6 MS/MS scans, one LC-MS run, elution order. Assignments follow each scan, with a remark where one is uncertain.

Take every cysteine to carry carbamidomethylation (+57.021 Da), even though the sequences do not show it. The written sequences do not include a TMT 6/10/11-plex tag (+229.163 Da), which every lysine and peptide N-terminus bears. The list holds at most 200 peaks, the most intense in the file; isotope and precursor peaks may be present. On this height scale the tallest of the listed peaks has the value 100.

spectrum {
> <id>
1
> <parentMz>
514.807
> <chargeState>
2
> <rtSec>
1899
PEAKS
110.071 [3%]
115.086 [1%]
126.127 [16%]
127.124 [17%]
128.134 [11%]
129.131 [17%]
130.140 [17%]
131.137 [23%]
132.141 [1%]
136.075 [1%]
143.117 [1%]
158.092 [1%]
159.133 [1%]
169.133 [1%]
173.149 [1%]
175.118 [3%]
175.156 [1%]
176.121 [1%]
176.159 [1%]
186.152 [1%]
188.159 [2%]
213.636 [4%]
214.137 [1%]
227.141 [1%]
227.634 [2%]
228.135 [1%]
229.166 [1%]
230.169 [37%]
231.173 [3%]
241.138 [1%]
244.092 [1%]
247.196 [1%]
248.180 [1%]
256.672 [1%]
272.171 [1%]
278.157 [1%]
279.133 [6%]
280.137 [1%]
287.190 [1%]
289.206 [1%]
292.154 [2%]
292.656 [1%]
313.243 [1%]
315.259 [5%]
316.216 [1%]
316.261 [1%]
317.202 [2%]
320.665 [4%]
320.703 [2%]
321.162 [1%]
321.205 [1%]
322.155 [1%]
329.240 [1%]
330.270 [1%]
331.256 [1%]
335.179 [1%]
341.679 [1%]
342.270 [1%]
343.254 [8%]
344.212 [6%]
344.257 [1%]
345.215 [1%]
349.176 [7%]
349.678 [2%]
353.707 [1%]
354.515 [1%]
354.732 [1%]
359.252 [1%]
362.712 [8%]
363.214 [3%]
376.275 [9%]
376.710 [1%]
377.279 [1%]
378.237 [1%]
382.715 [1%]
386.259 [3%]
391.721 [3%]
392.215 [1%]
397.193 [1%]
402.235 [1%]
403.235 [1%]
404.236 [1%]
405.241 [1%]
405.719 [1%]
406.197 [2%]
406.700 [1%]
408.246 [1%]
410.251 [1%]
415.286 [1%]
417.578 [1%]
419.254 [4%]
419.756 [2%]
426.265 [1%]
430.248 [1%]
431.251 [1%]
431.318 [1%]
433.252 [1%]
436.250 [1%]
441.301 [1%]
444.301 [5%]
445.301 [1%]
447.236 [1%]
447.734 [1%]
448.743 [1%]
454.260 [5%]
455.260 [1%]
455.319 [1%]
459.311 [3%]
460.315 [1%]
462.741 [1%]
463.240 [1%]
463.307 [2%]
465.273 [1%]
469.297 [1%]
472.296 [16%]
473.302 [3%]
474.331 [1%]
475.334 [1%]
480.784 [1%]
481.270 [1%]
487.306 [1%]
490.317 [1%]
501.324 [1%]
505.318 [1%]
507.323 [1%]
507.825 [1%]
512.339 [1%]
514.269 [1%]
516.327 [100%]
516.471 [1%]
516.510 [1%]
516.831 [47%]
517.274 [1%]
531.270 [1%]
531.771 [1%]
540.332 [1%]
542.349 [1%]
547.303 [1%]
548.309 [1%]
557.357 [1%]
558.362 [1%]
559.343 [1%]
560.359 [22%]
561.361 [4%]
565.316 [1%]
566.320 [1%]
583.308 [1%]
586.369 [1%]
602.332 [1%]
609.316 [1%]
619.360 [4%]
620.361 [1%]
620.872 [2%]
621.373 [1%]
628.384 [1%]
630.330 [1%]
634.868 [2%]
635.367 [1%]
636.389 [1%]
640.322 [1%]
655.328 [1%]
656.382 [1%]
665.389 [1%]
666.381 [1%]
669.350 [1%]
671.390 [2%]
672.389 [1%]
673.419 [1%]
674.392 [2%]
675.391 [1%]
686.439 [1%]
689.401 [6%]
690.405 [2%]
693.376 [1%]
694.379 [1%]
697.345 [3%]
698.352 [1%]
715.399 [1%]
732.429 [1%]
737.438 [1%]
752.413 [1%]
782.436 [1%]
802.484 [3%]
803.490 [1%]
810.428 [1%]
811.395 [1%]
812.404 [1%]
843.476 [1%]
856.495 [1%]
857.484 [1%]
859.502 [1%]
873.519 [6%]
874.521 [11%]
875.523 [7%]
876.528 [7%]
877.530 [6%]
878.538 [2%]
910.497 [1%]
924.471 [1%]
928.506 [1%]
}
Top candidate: unknown

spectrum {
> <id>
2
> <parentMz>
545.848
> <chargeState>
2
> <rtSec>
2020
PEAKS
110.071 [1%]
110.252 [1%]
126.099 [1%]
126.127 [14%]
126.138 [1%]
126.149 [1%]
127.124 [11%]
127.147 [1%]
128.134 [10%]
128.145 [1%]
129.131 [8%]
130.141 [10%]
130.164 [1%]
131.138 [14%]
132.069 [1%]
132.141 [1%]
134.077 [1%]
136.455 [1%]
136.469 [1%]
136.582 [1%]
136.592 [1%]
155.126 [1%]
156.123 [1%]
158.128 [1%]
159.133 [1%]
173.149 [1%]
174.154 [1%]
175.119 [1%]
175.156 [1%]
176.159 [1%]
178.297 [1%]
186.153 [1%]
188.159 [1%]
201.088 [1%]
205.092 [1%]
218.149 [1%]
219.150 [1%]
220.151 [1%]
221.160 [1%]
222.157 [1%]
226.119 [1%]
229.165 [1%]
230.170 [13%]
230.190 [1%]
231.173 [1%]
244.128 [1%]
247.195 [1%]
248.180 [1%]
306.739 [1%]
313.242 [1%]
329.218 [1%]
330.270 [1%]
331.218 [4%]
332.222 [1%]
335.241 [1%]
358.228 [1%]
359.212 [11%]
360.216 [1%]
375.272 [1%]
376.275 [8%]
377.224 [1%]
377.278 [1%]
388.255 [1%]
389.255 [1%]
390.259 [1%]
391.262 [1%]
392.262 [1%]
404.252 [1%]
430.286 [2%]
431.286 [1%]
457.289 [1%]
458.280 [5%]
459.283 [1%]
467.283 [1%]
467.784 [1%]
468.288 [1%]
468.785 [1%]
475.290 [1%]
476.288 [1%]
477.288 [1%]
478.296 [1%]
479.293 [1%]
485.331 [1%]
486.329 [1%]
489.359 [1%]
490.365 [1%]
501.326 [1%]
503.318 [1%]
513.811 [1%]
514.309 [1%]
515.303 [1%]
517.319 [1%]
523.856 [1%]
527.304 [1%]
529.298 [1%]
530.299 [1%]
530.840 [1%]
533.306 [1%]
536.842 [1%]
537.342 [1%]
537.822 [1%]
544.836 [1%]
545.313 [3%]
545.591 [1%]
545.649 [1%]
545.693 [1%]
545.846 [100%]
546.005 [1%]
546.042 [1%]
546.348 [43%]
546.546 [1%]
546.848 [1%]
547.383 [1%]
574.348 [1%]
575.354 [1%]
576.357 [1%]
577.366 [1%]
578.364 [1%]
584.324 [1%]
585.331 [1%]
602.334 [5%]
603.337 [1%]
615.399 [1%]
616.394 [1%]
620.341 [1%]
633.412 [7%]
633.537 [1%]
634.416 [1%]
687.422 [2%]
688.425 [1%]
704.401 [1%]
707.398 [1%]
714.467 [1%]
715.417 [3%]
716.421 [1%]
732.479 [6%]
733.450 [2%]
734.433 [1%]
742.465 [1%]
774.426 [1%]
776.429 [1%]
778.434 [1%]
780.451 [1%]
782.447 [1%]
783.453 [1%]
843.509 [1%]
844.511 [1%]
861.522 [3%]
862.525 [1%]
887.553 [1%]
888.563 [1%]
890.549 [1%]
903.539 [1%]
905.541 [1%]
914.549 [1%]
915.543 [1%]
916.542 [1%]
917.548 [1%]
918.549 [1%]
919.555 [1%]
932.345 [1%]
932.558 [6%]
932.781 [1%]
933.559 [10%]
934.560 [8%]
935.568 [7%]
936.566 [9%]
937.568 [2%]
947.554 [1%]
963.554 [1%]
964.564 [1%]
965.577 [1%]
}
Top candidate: no reliable match

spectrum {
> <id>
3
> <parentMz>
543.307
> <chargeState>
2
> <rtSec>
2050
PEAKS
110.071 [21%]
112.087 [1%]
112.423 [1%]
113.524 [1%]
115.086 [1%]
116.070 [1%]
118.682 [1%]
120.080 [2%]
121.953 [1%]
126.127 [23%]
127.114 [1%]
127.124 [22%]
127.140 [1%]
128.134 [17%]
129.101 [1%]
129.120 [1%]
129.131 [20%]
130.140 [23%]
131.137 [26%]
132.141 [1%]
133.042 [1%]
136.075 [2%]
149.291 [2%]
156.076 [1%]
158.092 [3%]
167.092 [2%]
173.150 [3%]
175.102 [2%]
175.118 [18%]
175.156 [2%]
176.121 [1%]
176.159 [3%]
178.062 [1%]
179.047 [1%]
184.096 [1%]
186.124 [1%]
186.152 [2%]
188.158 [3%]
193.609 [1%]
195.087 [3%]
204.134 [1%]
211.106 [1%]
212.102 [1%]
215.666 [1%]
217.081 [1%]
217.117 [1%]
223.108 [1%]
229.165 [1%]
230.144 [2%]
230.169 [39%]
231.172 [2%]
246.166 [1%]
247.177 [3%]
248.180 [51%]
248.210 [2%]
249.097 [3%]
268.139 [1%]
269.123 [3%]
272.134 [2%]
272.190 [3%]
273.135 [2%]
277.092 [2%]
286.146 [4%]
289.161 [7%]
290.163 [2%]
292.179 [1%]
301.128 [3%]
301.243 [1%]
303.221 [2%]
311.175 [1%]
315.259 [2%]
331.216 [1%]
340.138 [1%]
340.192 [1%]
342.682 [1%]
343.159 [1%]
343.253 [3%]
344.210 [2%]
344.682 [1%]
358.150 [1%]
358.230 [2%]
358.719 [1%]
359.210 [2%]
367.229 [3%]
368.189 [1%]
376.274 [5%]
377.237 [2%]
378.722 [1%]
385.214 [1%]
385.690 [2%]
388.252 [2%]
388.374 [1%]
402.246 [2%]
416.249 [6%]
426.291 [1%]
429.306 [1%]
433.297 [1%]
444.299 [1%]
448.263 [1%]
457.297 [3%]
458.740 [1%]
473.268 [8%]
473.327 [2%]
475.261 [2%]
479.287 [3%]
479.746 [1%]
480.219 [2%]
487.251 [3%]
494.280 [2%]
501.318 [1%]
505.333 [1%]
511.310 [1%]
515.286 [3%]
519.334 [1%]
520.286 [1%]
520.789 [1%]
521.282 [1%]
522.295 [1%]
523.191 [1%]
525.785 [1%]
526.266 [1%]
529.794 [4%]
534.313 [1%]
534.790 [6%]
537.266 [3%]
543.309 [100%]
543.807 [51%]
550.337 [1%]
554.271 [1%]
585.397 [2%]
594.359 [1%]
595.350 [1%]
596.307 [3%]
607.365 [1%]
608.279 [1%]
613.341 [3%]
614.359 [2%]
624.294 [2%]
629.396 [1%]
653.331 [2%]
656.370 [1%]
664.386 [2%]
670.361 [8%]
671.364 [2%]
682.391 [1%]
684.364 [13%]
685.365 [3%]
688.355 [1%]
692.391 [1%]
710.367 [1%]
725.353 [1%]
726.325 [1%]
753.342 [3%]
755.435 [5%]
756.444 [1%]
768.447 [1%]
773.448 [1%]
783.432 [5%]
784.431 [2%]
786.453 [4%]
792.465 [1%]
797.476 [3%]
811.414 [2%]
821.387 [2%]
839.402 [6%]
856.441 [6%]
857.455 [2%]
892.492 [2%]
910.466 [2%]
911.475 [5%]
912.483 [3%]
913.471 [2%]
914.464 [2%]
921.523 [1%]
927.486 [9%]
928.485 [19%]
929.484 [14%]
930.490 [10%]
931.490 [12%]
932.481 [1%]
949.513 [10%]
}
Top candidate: WGPNVQR (confidence 45%) / another sequence or form (confidence 55%)
Peaks accounted for: 112.09 -> imm(R-NH3) | 126.13 -> reporter | 127.12 -> reporter | 128.13 -> reporter | 129.13 -> reporter | 130.14 -> reporter | 131.14 -> reporter | 132.14 -> reporter 13C | 158.09 -> y1-NH3 | 175.12 -> y1 | 176.12 -> y1 13C | 230.17 -> intact tag | 231.17 -> intact tag 13C | 385.21 -> y3-NH3 | 388.25 -> a1 | 402.25 -> y3 | 416.25 -> b1 | 473.27 -> b2 | 534.79 -> prec-NH3++ | 596.31 -> y5-NH3 | 613.34 -> y5 | 653.33 -> y6-NH3 | 656.37 -> a4 | 670.36 -> y6 | 671.36 -> y6 13C | 684.36 -> b4 | 685.37 -> b4 13C | 755.44 -> a5 | 756.44 -> a5 13C | 783.43 -> b5 | 784.43 -> b5 13C

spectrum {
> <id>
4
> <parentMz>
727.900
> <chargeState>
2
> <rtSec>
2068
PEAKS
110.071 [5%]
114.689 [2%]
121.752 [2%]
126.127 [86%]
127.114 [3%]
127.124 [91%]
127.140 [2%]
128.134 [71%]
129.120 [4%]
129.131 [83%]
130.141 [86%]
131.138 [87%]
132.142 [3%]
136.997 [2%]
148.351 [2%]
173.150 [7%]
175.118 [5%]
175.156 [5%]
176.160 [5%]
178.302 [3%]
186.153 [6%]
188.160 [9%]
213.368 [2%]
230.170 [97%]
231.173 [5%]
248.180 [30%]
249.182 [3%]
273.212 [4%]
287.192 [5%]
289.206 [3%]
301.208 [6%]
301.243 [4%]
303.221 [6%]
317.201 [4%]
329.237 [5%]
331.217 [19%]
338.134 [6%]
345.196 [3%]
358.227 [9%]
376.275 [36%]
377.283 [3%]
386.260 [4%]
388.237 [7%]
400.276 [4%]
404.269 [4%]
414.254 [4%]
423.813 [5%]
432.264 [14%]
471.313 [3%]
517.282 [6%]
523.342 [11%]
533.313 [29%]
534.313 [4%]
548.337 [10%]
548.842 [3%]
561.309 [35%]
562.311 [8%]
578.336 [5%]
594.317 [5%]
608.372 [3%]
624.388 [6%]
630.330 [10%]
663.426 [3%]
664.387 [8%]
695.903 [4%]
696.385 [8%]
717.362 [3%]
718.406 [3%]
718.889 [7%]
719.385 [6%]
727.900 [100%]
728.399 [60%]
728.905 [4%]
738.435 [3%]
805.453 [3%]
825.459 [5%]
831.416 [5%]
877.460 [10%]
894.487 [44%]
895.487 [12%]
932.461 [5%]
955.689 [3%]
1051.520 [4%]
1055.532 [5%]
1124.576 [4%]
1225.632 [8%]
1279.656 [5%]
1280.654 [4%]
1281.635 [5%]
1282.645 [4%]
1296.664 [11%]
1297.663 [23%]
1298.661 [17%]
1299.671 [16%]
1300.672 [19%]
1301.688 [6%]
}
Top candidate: not identified

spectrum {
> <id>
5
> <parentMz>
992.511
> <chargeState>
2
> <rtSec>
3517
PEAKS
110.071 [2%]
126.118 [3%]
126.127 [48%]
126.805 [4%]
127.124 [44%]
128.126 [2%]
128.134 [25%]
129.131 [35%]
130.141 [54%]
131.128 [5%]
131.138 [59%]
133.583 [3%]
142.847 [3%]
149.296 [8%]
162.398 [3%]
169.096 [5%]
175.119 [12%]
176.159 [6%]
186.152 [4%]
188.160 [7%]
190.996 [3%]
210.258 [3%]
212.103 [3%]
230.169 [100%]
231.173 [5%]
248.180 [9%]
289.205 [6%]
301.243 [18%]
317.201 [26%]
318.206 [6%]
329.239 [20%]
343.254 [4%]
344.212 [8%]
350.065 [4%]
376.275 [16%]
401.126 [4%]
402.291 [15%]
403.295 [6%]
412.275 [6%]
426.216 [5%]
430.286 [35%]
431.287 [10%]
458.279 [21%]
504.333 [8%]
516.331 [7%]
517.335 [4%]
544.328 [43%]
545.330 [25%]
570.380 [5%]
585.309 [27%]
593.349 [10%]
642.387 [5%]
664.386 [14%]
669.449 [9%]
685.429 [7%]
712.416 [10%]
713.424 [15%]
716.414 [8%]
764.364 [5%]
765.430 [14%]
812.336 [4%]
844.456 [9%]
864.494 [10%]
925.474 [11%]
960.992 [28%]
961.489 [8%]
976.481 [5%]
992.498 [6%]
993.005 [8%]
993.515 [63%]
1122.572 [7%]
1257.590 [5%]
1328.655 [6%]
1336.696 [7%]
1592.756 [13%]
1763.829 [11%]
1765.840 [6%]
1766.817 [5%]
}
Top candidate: no confident match

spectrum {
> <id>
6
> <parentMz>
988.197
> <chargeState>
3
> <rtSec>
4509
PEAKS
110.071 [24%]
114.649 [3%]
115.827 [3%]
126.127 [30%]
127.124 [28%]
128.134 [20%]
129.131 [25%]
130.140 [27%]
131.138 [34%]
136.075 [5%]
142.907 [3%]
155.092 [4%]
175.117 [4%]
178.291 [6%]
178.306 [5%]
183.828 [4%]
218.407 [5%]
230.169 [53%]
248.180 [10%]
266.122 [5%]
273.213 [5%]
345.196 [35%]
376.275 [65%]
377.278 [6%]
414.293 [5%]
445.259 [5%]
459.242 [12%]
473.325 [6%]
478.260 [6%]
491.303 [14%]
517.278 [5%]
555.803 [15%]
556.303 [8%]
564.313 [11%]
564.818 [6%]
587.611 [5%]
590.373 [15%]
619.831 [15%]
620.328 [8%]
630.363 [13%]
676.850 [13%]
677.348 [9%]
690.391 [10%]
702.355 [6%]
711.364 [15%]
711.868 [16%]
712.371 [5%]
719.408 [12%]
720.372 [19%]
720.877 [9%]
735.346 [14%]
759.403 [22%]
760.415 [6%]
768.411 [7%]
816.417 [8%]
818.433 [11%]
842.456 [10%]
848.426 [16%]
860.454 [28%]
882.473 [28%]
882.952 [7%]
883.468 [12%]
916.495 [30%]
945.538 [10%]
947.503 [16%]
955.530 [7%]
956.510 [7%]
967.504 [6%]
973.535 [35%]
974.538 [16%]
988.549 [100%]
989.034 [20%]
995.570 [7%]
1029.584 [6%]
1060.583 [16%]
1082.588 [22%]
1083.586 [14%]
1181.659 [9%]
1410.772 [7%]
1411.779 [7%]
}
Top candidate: not identified
Several fragments fit a peptide of similar m/z: NDFEIVLPENAEK, 2+, precursor 988.54. Ions: 376.28 -> y1 | 459.24 -> b2 | 735.35 -> b4 | 916.50 -> y6 | 947.50 -> b6 | 1029.58 -> y7 | 1060.58 -> b7

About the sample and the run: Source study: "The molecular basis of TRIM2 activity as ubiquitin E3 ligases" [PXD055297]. Organisms in this study: Homo sapiens and Mus musculus. Recorded for this sample: method: TMT isobaric labelling, high pH reversed-phase fractionation, nanoLC-MS/MS DDA; fraction: fraction 11. Proteins were proteolysed with trypsin. These are HCD spectra.